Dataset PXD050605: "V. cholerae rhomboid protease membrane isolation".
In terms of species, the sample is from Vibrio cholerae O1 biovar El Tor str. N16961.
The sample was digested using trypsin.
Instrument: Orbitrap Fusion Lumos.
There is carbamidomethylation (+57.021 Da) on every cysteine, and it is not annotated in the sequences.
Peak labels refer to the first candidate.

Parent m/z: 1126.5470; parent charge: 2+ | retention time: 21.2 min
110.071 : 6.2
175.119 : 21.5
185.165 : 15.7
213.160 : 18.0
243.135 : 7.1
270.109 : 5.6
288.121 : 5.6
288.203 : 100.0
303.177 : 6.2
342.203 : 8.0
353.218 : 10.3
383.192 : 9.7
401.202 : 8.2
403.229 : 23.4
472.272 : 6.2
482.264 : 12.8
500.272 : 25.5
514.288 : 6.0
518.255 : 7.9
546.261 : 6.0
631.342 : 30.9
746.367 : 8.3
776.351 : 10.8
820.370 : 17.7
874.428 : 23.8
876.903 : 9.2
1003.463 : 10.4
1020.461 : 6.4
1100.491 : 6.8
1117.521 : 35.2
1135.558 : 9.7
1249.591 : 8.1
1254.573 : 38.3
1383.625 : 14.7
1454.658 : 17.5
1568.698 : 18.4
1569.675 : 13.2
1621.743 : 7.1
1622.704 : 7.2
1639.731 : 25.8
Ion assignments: 175.119 is y1 +R | 288.203 is y2 +L | 403.229 is y3 +D | 518.255 is y4 +D | 631.342 is y5 +I | 746.367 is y6 +D | 874.428 is y8 +GA | 1003.463 is y9 +E | 1117.521 is y10 +N | 1254.573 is y11 +H | 1383.625 is y12 +E | 1454.658 is y13 +A | 1568.698 is y14 +N | 1639.731 is y15 +A | 820.370 is y15^2 | 876.903 is y16^2 +I | 1020.461 is y19^2 +ESA | 213.160 is b2 +VL | 342.203 is b3 +E | 500.272 is b5 +SA | 1621.743 is b16 | 1100.491 is y10-NH3 | 1622.704 is y15-NH3 | 482.264 is b5-H2O | 185.165 is a2 | 243.135 is int. LE | 270.109 is int. ESA-H2O | 288.121 is int. ESA | 401.202 is int. LESA | 110.071 is H immonium
ID: VLESAIANAEHNEGADIDDLR
Confidence: 99%
Calculated monoisotopic mass: 2251.0717 Da
Backbone bonds with an ion: 17 of 20
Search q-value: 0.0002
Protein: Large ribosomal subunit protein uL22 (rplV, Q9KNY9)
Protein positions: 50-70
Neutral mass: 2251.079 Da